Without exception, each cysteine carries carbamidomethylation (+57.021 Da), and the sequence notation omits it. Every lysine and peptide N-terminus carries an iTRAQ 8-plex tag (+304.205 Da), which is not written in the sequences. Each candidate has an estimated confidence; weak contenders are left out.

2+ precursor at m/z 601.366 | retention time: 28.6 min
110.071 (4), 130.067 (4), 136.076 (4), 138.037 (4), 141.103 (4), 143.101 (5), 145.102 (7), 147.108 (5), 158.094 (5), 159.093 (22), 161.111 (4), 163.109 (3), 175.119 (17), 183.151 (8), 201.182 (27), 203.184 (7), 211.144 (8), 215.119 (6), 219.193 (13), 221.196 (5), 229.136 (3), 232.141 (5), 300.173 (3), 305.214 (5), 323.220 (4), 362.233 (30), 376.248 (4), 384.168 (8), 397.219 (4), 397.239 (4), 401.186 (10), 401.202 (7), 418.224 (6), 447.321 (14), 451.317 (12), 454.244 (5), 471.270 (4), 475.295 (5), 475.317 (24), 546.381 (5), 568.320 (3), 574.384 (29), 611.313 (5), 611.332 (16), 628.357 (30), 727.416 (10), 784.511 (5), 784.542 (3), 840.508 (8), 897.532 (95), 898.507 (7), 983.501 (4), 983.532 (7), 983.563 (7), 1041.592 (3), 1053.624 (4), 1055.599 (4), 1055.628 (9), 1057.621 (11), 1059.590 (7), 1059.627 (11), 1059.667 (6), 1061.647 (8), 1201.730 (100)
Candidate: GLVPLWGR
Probability correct: 0.99
Mods: only the fixed ones
Chemical formula: C50[13C]7H92N15[15N]O12
Calculated monoisotopic mass: 1200.7286 Da
Intensity explained: 49%
Bond coverage: 6 of 7
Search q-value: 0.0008
Neutral mass: 1200.717 Da
Identified fragments:
110.071 4 unknown
130.067 4 unknown
136.076 4 unknown
138.037 4 unknown
141.103 4 unknown
143.101 5 unknown
145.102 7 unknown
147.108 5 unknown
158.094 5 y1-NH3
159.093 22 W immonium
161.111 4 unknown
163.109 3 unknown
175.119 17 y1
183.151 8 unknown
201.182 27 unknown
203.184 7 unknown
211.144 8 unknown
215.119 6 unknown
219.193 13 unknown
221.196 5 unknown
229.136 3 unknown
232.141 5 y2
300.173 3 unknown
305.214 5 tag ion
323.220 4 unknown
362.233 30 b1
376.248 4 unknown
384.168 8 unknown
397.219 4 unknown
397.239 4 unknown
401.186 10 y3-NH3
401.202 7 unknown
418.224 6 y3
447.321 14 a2
451.317 12 unknown
454.244 5 int. PLWG
471.270 4 unknown
475.295 5 unknown
475.317 24 b2
546.381 5 a3
568.320 3 unknown
574.384 29 b3
611.313 5 unknown
611.332 16 y5-NH3
628.357 30 y5
727.416 10 y6
784.511 5 b5
784.542 3 unknown
840.508 8 y7
897.532 95 unknown
898.507 7 unknown
983.501 4 unknown
983.532 7 unknown
983.563 7 unknown
1041.592 3 unknown
1053.624 4 unknown
1055.599 4 unknown
1055.628 9 unknown
1057.621 11 unknown
1059.590 7 unknown
1059.627 11 unknown
1059.667 6 unknown
1061.647 8 unknown
1201.730 100 parent

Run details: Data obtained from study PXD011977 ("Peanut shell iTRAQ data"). The sample under study is from Arachis hypogaea. Conditions of this sample: run type: fraction series; material: shell; extract: high-pH reversed-phase peptide fraction; itraq channels: mixed treatment conditions. The proteins were cleaved with trypsin. Run on TripleTOF 5600.